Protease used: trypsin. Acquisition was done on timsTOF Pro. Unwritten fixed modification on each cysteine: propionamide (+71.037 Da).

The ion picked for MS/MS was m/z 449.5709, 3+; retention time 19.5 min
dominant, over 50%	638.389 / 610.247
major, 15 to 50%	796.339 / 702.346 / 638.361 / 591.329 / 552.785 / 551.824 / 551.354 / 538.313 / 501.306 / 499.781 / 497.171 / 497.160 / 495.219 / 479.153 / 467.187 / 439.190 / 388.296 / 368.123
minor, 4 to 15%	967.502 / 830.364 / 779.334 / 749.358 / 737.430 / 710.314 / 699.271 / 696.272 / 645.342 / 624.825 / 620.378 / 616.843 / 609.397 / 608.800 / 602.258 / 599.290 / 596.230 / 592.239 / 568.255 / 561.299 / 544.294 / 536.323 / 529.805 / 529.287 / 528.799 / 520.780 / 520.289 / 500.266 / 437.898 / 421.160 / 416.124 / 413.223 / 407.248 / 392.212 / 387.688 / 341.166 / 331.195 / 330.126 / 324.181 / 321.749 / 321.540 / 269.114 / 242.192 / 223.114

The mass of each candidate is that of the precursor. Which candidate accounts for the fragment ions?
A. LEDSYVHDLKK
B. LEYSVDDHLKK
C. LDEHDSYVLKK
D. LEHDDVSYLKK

LEHDDVSYLKK, listed as D. Matched b and y fragment ions: 2 for A, 2 for B, 3 for C and 8 for D.

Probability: 0.99
Peak assignments:
610.247  b5
638.389  y5
551.354  y4
467.187  internal HDDV
388.296  y3
552.785  y9^2
796.339  b7
497.160  internal EHDD
495.219  b4
967.502  y8
608.800  y10-NH3^2
330.126  internal DDV
620.378  y5-H2O
592.239  b5-H2O